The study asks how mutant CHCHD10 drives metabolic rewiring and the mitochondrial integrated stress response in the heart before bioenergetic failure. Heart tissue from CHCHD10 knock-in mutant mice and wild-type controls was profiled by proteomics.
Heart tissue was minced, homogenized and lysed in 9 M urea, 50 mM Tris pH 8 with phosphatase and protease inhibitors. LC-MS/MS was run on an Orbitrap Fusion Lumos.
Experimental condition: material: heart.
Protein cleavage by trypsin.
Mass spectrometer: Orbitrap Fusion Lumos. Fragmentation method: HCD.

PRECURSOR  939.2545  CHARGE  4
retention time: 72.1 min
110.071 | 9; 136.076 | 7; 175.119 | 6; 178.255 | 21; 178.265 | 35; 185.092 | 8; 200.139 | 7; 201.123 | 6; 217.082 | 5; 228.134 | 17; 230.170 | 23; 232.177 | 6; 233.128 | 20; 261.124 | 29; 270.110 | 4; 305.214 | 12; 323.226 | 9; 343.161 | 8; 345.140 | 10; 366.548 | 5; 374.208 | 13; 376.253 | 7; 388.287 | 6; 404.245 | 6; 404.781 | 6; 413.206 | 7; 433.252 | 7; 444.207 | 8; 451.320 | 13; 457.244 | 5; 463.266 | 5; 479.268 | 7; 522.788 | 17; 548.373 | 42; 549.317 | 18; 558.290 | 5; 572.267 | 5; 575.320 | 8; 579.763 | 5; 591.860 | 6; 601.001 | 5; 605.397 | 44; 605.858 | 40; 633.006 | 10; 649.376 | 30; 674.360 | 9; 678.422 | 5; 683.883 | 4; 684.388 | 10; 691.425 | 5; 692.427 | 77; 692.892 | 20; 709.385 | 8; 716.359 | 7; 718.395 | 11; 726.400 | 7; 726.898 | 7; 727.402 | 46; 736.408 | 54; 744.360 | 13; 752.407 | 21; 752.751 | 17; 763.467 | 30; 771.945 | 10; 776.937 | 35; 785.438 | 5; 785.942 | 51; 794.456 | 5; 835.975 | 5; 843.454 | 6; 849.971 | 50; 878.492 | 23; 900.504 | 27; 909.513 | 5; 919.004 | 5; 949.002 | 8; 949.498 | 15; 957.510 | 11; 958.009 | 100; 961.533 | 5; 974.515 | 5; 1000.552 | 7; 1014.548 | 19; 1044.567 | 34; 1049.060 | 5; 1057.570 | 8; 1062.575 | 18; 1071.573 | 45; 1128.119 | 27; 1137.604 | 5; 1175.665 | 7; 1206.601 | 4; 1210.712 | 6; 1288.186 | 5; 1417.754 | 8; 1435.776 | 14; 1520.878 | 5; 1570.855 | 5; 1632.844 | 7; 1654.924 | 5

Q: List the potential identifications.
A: [TMTpro]-AK[TMTpro]C[Carbamidomethyl]ELSSSVQTDINLPYLTM[Oxidation]DASGPK[TMTpro]
Confidence in the match: 99%

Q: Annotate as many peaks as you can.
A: 136.08: imm. Y, 200.14: internal VQ-28, 201.12: internal LS, 217.08: internal TD, 228.13: internal VQ, 233.13: internal PY-28, 261.12: internal PY, 305.21: cleaved tag, 343.16: internal DIN, 345.14: internal QTD, 374.21: internal LPY, 376.25: b1, 404.78: b2^2, 444.21: internal VQTD, 451.32: y1, 548.37: y2, 549.32: b4^2, 605.40: y3, 605.86: b5^2, 649.38: b6^2, 683.88: b7-18^2, 692.43: y4, 692.89: b7^2, 727.40: b8-18^2, 736.41: b8^2, 763.47: y5, 776.94: b9-18^2, 785.94: b9^2, 849.97: b10^2, 878.49: y6, 949.00: b12-18^2, 949.50: b12-17^2, 958.01: b12^2, 961.53: y7-64, 1014.55: b13^2, 1062.58: b14-18^2, 1071.57: b14^2, 1128.12: b15^2, 1175.67: y9-64, 1210.71: b5, 1435.78: y11-64